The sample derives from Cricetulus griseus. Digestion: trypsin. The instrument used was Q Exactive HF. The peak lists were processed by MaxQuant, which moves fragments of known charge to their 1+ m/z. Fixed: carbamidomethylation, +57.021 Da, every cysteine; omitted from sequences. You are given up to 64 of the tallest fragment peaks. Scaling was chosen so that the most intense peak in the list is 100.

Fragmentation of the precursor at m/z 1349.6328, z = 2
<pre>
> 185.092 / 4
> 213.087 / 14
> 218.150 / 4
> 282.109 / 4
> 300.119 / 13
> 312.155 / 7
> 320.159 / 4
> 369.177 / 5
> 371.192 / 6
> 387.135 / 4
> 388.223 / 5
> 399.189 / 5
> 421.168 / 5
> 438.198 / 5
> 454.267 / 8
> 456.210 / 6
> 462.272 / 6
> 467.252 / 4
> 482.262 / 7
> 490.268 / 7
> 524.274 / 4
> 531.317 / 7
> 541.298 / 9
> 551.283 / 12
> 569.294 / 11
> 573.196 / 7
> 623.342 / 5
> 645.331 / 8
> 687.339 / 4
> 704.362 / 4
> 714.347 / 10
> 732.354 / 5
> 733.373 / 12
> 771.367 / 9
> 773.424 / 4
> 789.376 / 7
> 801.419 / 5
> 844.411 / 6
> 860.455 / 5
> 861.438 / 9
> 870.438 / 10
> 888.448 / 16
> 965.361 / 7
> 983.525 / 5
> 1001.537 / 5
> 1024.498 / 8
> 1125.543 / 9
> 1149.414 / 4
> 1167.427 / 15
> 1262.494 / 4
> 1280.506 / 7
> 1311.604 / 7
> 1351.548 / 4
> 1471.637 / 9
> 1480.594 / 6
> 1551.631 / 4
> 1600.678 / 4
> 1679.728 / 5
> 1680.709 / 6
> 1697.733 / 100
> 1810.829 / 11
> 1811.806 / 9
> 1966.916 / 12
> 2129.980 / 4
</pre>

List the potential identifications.
1. SPDVGLYGVIPECGETYQSDLAEAK, probability 0.99

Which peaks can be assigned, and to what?
185.092	b2+
213.087	int. PD
218.150	y2+
282.109	b3-H2O+
300.119	b3+
312.155	int. PDV
320.159	int. YGV
369.177	int. PDVG
371.192	a4+
387.135	int. PEC
399.189	b4+
438.198	b5-H2O+
456.210	b5+
482.262	int. PDVGL
531.317	y5+
541.298	a6+
551.283	b6-H2O+
569.294	b6+
573.196	int. PECGE
704.362	a7+
714.347	b7-H2O+
732.354	b7+
733.373	y7+
771.367	b8-H2O+
789.376	b8+
844.411	y8-NH3+
860.455	a9+
861.438	y8+
870.438	b9-H2O+
888.448	b9+
983.525	b10-H2O+
1001.537	b10+
1024.498	y9+
1125.543	y10+
1311.604	y12+
1471.637	y13+
1600.678	y14+
1679.728	y15-H2O+
1680.709	y15-NH3+
1697.733	y15+
1810.829	y16+
1966.916	y18+
2129.980	y19+

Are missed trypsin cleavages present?
No site was missed.

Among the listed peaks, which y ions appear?
y2, y5, y7, y8, y9, y10, y12, y13, y14, y15, y16, y18 and y19.